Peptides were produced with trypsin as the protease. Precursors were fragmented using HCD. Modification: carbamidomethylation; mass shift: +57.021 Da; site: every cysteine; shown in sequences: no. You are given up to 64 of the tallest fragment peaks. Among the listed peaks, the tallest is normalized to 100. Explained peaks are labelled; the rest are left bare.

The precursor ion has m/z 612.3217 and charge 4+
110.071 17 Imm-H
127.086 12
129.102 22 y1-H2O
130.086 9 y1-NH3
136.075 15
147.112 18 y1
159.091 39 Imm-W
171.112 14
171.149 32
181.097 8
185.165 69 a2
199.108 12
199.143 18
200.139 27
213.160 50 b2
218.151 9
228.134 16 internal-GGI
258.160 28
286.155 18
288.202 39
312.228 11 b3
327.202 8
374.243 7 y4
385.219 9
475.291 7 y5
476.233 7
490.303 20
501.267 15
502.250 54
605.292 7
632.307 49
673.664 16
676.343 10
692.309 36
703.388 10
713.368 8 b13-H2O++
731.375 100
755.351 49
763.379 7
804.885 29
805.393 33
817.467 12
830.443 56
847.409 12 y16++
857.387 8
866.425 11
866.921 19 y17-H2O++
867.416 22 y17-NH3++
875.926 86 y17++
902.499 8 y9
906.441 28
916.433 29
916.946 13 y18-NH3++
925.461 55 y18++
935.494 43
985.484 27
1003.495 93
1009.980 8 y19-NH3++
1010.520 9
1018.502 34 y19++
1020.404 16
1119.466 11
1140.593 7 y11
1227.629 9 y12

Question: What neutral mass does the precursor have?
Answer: 2445.258 Da [(m/z − 1.00728) × 4].

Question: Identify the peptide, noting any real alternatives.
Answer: IVVVWVGTNNHSHTAEQVTGGIK (confidence 90%)

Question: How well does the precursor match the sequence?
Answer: Compared with the calculated m/z (612.3264), the error amounts to -7.7 ppm.

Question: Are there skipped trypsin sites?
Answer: No missed sites.

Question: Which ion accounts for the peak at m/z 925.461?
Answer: The signal at m/z 925.461 corresponds to y18++, namely the last 18 residues (VGTNNHSHTAEQVTGGIK), charge 2+.